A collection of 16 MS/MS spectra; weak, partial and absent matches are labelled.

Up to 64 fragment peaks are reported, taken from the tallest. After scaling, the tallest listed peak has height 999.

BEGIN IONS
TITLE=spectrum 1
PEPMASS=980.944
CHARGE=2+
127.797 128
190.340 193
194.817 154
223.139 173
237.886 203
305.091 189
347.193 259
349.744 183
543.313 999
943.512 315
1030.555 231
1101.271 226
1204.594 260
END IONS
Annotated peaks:
y3+ 347.19
y5+ 543.31
y9+ 943.51
y10+ 1030.56
y12+ 1204.59
Match: SGFGSSSM[+15.9949]SSSASIEPVAEK
Probability correct: 90%
Mods: oxidation on M8
Formula: C80H129N21O34S
Calculated mass: 1959.8732 Da
Source protein: Coatomer subunit delta (LOC113505136, A0A7E5WRU4)
Protein's organism: Trichoplusia ni

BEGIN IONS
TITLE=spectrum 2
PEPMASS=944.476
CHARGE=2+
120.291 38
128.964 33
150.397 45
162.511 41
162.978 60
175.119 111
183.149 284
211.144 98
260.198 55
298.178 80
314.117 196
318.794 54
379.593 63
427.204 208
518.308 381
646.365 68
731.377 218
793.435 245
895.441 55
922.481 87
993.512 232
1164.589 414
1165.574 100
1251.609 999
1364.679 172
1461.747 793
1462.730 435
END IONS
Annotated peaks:
y1+ 175.12
y4+ 518.31
y5+ 646.37
y6+ 793.44
y7+ 922.48
y8+ 993.51
y10+ 1164.59
y11+ 1251.61
y12+ 1364.68
y13+ 1461.75
y13++ 731.38
b3+ 314.12
b4+ 427.20
b9+ 895.44
LP-CO internal 183.15
LP internal 211.14
PLS internal 298.18
Match: C[+39.9949]AVLPLSGNAEFQPFVR
Probability correct: 70%

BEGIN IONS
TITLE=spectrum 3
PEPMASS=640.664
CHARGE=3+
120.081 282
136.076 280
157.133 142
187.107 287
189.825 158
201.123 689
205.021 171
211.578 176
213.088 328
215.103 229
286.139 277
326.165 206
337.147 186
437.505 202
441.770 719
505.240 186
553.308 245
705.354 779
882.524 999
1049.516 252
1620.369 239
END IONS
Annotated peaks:
y4+ 505.24
y6+ 705.35
y10+ 1049.52
b2+ 215.10
b3+ 286.14
a2+ 187.11
Match: DVAIISEAASSGISLQSDR picked at isotope +1
Probability correct: 90%
Mods: none
Formula: C79H135N23O32
Calculated mass: 1917.9643 Da

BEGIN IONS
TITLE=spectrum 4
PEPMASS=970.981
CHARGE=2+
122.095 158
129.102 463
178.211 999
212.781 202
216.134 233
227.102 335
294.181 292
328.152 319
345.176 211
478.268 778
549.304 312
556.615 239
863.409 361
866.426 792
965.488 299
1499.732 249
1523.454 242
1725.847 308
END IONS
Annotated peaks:
y2+ 294.18
y4+ 478.27
y5+ 549.30
y8+ 866.43
y9+ 965.49
b2+ 216.13
y1-H2O+ 129.10
PET internal 328.15
Match: SKPETETTTVSTEAPSFK picked at isotope +1
Probability correct: 90%
Mods: none
Formula: C83H134N20O33
Calculated mass: 1938.9422 Da
Source protein: Flocculation protein FLO11 (LOC113504399, A0A7E5WQ43)
Protein's organism: Trichoplusia ni

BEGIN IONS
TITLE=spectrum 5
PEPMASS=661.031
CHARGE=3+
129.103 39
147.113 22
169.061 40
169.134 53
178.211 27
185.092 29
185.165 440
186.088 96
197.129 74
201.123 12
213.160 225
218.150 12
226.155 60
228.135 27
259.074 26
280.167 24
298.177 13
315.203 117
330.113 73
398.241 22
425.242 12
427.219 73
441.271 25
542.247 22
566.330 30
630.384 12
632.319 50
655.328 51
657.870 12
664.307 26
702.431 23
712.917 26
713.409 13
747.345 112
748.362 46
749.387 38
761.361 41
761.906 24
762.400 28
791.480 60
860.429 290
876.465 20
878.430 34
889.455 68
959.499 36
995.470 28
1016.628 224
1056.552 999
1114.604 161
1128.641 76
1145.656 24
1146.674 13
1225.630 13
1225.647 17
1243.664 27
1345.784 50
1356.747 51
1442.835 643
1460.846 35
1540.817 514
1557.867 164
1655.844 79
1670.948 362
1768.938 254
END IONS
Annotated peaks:
y1+ 147.11
y2+ 218.15
y3+ 315.20
y6+ 664.31
y8+ 889.46
y10+ 1114.60
y14+ 1540.82
y15+ 1655.84
y16+ 1768.94
b2+ 213.16
b4+ 441.27
y1-H2O+ 129.10
y2-NH3+ 201.12
y3-NH3+ 298.18
y4-H3PO4+ 398.24
y6-H3PO4+ 566.33
y8-H3PO4+ 791.48
y10-H3PO4+ 1016.63
y11-H2O+ 1225.63
y13-H3PO4+ 1345.78
y14-H3PO4+ 1442.84
y14-H2O++ 761.91
y14-NH3++ 762.40
y15-H3PO4+ 1557.87
y16-H3PO4+ 1670.95
a2+ 185.17
PS internal 185.09
PK internal 226.16
VLDP internal 425.24
PSLE internal 427.22
Match: LVLDPSLEPKPKPAT[+79.9663]PAK
Probability correct: 90%
Mods: phosphorylation on T15
Formula: C88H150N21O28P
Calculated mass: 1980.0697 Da

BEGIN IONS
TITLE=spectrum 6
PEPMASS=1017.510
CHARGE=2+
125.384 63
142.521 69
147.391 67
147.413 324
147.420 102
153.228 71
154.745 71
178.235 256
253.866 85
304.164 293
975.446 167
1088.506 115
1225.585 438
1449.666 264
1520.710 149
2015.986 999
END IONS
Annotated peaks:
y2+ 304.16
y8+ 975.45
y9+ 1088.51
y10+ 1225.59
y12+ 1449.67
y13+ 1520.71
Match: QSLAIASHHLGEIEQDER picked at isotope +1
Probability correct: 90%
Mods: none
Formula: C85H137N27O31
Calculated mass: 2031.9974 Da
Source protein: DNA primase large subunit (LOC113501495, A0A7E5WDG2)
Protein's organism: Trichoplusia ni

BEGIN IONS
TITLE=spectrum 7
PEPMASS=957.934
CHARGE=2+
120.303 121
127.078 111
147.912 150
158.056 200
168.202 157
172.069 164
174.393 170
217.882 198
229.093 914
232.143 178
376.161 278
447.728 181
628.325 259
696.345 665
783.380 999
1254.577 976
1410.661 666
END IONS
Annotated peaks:
y2+ 232.14
y6+ 696.35
y7+ 783.38
y11+ 1254.58
y13+ 1410.66
b2+ 158.06
b3+ 229.09
b4+ 376.16
Match: [+43.0058]-GGAFEGVEDQVSPFGYGR
Probability correct: 40%

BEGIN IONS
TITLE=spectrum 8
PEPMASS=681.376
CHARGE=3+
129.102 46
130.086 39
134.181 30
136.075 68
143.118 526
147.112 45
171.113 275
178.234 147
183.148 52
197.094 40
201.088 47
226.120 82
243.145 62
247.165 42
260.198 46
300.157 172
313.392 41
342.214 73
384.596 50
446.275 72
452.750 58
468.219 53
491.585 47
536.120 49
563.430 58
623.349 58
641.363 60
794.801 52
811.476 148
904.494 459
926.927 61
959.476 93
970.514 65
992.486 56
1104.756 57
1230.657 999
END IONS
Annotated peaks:
y1+ 147.11
y2+ 260.20
y3+ 446.28
y7+ 904.49
y7++ 452.75
y10+ 1230.66
b2+ 171.11
b3+ 300.16
b8+ 811.48
y1-H2O+ 129.10
y1-NH3+ 130.09
a2+ 143.12
EA internal 201.09
QP internal 226.12
NK internal 243.15
VNK internal 342.21
Match: GIEAVNKVPTQPDFVWLK picked at isotope +1
Probability correct: 90%
Mods: none
Formula: C96H149N23O26
Calculated mass: 2040.1044 Da

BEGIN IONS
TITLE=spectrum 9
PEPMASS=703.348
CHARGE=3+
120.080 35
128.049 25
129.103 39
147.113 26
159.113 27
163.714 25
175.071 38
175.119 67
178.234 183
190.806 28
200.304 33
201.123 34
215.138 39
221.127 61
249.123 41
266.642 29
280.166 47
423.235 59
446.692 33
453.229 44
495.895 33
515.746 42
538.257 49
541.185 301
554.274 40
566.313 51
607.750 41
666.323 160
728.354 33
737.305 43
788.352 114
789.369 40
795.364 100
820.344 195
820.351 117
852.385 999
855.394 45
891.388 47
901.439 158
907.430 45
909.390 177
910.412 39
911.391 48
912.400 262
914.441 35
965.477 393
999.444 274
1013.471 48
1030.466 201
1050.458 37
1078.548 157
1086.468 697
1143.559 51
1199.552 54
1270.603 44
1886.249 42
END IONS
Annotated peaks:
y1+ 175.12
y3+ 423.24
y4+ 538.26
y5+ 666.32
y6+ 795.36
y7+ 852.39
y8+ 965.48
y9+ 1078.55
b7+ 788.35
b8+ 901.44
b9+ 1030.47
b9++ 515.75
b10+ 1143.56
b9-NH3+ 1013.47
FT-CO internal 221.13
FT internal 249.12
F immonium 120.08
Match: [+43.0058]-KGESQTNIEILGEQDFTR
Probability correct: 75%
Could also be: K[+43.0058]GESQTNIEILGEQDFTR [5%]

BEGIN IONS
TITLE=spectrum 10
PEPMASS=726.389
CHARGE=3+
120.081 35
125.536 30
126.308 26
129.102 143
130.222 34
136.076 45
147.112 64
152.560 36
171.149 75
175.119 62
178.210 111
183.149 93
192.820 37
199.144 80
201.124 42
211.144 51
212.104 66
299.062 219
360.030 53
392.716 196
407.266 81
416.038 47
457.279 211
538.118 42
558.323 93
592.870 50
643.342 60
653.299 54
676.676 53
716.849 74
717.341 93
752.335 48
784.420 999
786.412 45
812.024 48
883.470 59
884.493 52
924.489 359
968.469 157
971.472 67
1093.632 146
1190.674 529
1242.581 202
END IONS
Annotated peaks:
y1+ 147.11
y4+ 457.28
y5+ 558.32
y7+ 784.42
y7++ 392.72
y10+ 1093.63
y11+ 1190.67
b2+ 199.14
y1-H2O+ 129.10
b10-H2O+ 968.47
a2+ 171.15
PL-CO internal 183.15
IS internal 201.12
PL internal 211.14
PN internal 212.10
PPLV internal 407.27
Match: VVEAGNSEISPPLVPETPNVK picked at isotope +1
Probability correct: 90%
Mods: none
Formula: C96H158N24O33
Calculated mass: 2175.1423 Da
Source protein: F-actin monooxygenase (LOC113503945, A0A7E5WP12)
Protein's organism: Trichoplusia ni

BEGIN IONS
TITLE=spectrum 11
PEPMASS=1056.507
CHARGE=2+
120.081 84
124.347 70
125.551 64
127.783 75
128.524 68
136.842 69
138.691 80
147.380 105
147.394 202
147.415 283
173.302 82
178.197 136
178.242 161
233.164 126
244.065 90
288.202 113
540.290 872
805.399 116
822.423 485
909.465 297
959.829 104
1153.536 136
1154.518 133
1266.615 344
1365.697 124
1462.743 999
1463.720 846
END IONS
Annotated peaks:
y5+ 540.29
y8+ 822.42
y9+ 909.47
y11+ 1153.54
y12+ 1266.62
y13+ 1365.70
y14+ 1462.74
y8-NH3+ 805.40
a2+ 233.16
F immonium 120.08
Match: FLDSDAPVLDESPNAPPGNR picked at isotope +1
Probability correct: 90%
Mods: none
Formula: C91H139N25O33
Calculated mass: 2109.9967 Da
Source protein: Mediator of RNA polymerase II transcription subunit 12-like isoform X1 (LOC113492783, A0A7E5VDB2)
Protein's organism: Trichoplusia ni

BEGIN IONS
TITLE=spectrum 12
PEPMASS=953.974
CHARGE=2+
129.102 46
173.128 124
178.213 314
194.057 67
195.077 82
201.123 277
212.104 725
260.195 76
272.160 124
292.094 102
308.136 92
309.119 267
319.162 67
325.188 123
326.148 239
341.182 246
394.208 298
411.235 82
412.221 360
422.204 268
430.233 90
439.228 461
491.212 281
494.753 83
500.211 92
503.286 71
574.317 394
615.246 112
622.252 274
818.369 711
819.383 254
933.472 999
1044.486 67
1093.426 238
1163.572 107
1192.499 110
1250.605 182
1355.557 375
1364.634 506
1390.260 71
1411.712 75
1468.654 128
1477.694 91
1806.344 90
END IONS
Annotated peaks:
y2+ 260.20
y5+ 574.32
y8+ 933.47
y10+ 1163.57
y11+ 1250.61
y12+ 1364.63
y13+ 1477.69
b2+ 201.12
b3+ 272.16
b5+ 430.23
y1-H2O+ 129.10
y7-NH3+ 819.38
y9-H2O+ 1044.49
b4-H2O+ 341.18
b5-H2O+ 412.22
a2+ 173.13
Match: SLASAINSTEPFN[+0.9840]GQELK
Probability correct: 95%
Mods: deamidation on N13
Formula: C82H131N21O31
Calculated mass: 1905.9320 Da
Source protein: Uncharacterized protein LOC113503664 (LOC113503664, A0A7E5WL72)
Protein's organism: Trichoplusia ni

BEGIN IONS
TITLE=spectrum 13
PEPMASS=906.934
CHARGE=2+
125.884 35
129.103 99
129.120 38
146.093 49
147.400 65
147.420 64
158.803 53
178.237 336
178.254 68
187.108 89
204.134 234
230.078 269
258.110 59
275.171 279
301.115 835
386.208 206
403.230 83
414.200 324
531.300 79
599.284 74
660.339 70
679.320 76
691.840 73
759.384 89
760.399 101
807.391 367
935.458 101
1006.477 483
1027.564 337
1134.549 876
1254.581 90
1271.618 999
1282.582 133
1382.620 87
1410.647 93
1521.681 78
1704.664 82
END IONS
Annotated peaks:
y2+ 204.13
y3+ 275.17
y4+ 403.23
y6+ 660.34
y7+ 807.39
y8+ 935.46
y11+ 1134.55
y12+ 1271.62
b2+ 230.08
b3+ 301.12
b4+ 414.20
b6+ 679.32
b10+ 1006.48
b12+ 1282.58
b13+ 1410.65
y1-H2O+ 129.10
y2-NH3+ 187.11
y4-NH3+ 386.21
y12-NH3+ 1254.58
y13-NH3+ 1382.62
b14-NH3+ 1521.68
EQ internal 258.11
Match: [+43.0058]-ADALQHGAAQFEQQAGK
Probability correct: 85%
Mods: carbamylation on the N-terminus
Formula: C76H117N25O27
Calculated mass: 1811.8551 Da

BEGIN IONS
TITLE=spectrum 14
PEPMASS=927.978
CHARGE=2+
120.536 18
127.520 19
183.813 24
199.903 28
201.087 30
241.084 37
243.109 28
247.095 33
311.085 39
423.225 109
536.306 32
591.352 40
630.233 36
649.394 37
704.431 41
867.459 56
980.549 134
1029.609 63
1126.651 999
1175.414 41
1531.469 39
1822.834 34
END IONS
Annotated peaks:
y4+ 591.35
y5+ 704.43
y8+ 1029.61
y9+ 1126.65
b6+ 630.23
b2-H2O+ 241.08
EA internal 201.09
AGN internal 243.11
PPID internal 423.23
PPIDI internal 536.31
PPIDIL internal 649.39
Match: EEEAGNVPPIDILW[+31.9898]IK
Probability correct: 35%

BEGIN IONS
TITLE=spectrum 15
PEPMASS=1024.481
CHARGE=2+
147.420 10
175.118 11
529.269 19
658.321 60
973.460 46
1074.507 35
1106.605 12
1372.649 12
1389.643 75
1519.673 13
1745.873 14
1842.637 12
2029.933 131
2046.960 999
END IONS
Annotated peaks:
y1+ 175.12
y5+ 529.27
y6+ 658.32
y9+ 973.46
b10+ 1074.51
b13+ 1389.64
precursor+ 2046.96
Match: RAESVESLSDISDEGPAER picked at isotope +1
Probability correct: 60%

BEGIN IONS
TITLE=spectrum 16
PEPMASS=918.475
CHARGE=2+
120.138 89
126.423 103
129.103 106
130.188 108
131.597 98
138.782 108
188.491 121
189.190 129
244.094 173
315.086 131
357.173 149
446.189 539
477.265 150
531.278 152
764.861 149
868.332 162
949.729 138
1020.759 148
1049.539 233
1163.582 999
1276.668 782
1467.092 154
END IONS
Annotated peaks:
y5+ 477.27
y11+ 1049.54
y12+ 1163.58
y13+ 1276.67
b4+ 446.19
y1-H2O+ 129.10
NE internal 244.09
NEI internal 357.17
Match: TTNEIINSADSVLATSAK picked at isotope +1
Probability correct: 90%
Mods: none
Formula: C76H131N21O31
Calculated mass: 1833.9320 Da
Source protein: Uncharacterized protein LOC113505126 isoform X1 (LOC113505126, A0A7E5WRP5)
Protein's organism: Trichoplusia ni

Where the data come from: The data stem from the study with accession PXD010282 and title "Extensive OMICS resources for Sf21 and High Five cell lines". The study's record names Spodoptera frugiperda and Trichoplusia ni. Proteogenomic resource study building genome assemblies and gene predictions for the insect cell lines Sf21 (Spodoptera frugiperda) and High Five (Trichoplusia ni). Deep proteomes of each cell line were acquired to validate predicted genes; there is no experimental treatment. enzyme=trypsin. Peaks come from MaxQuant's processed lists, in which most multiply charged fragments are given as 1+.